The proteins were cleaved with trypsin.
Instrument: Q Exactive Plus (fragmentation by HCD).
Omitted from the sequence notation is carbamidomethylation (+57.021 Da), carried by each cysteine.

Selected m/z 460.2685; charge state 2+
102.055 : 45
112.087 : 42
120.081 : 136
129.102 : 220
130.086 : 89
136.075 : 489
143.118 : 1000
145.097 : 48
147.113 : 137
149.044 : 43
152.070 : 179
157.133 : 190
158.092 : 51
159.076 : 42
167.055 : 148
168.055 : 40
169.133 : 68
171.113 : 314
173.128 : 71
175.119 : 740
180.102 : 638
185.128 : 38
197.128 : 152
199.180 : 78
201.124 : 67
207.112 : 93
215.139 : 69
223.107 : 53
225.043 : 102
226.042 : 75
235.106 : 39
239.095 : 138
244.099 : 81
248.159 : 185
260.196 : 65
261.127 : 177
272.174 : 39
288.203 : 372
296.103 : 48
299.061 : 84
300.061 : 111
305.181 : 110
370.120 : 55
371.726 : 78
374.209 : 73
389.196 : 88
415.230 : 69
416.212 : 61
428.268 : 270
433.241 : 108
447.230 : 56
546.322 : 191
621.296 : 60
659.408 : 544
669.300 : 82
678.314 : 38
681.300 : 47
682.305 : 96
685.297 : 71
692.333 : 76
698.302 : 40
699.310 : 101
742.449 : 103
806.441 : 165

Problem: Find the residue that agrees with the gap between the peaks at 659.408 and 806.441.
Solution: For a gap of 147.033, the match is methionine (M) with oxidation, with residue mass 147.035.

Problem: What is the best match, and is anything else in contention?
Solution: LM(ox)LLQGTK
Match confidence: almost certain

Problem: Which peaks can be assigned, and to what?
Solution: 129.102 y1-H2O | 130.086 y1-NH3 | 147.113 y1 | 197.128 b2-CH4SO | 248.159 y2 | 261.127 b2 | 305.181 y3 | 374.209 b3 | 415.230 y4-H2O | 416.212 y4-NH3 | 428.268 prec-CH4SO++ | 433.241 y4 | 546.322 y5 | 659.408 y6 | 806.441 y7

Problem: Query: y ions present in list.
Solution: y1, y2, y3, y4, y5, y6 and y7.